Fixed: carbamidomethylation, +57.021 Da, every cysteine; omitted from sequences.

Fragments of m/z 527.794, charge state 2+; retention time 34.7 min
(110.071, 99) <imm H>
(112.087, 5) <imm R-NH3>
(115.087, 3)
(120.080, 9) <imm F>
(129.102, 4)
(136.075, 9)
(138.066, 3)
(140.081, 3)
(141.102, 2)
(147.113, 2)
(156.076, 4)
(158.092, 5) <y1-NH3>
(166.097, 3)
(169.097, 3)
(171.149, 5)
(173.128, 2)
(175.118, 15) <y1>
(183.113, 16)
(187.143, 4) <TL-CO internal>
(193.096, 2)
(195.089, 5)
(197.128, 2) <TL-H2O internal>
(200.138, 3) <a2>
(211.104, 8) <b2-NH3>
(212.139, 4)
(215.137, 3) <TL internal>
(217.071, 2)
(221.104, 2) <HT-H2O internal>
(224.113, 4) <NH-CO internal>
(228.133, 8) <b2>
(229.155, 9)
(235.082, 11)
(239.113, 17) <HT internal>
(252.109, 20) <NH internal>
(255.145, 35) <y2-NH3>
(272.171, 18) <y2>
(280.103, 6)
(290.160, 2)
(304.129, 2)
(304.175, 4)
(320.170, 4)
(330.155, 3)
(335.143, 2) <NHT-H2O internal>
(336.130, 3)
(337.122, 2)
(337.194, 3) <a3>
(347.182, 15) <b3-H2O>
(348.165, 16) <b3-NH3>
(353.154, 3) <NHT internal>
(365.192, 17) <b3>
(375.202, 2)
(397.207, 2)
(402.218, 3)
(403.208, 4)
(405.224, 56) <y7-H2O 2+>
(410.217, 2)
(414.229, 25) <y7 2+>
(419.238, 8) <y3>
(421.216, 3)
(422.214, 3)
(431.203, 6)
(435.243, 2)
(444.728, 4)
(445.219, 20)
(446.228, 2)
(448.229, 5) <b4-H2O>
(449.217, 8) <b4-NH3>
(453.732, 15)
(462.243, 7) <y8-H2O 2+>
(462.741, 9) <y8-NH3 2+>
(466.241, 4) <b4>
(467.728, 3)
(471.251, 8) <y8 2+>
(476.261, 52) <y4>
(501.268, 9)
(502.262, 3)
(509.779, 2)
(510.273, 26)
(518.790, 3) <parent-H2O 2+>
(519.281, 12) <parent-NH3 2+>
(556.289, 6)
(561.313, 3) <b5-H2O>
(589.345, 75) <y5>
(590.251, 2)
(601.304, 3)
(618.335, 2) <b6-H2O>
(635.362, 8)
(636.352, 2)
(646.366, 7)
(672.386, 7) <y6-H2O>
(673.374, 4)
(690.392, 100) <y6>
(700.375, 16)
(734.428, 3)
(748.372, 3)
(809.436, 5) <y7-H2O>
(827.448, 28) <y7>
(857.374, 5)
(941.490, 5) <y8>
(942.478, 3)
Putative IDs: {"LNHTLGFPR": "99%"}
Modified residues: none
Molecular formula: C48H75N15O12
Calculated mass: 1053.5720 Da
Backbone bonds with an ion: 8 of 8
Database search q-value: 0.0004
Stretches of unproven order: none

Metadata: The digesting enzyme was trypsin. Acquired on Q Exactive with HCD.